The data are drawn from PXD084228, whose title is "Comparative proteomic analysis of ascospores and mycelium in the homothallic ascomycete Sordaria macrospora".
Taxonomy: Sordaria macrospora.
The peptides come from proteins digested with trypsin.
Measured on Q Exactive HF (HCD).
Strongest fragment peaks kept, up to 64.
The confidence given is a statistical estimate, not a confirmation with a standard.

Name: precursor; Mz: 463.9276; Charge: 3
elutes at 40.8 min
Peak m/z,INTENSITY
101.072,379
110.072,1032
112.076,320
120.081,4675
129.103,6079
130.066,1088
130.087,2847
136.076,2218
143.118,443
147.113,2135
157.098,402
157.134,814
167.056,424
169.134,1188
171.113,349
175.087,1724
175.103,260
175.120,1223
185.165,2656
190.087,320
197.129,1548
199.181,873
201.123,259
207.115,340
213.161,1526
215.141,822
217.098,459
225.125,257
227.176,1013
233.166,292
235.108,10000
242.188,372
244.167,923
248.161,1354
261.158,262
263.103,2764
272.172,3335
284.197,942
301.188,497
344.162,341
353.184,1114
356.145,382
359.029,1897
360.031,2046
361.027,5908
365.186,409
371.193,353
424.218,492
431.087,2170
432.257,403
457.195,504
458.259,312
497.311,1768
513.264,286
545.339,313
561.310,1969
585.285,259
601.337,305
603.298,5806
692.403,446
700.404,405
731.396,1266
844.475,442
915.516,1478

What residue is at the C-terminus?
Residue: lysine (K).

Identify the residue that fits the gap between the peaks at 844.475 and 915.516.
The residue mass of alanine (A) is 71.037, which matches the gap of 71.041.

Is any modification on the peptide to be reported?
No modifications to list.

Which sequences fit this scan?
DFLVALKPEETK, probability 99%

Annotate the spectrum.
a2	235.11
y1-H2O	129.10
y5	603.30
immonium F	120.08
y1-NH3	130.09
b2	263.10
y1	147.11
y8	915.52
y2	248.16
y6	731.40
int(LVA)	284.20
int(PEET)	457.20
y7	844.48
int(PEE)	356.15
y8^2	458.26
y5-H2O	585.29
Likely also present: EIQAAVTIPVM[Oxidation]AK/3 at m/z 462.93, with y3 365.19, b3 371.19, b5 513.26, y5 561.31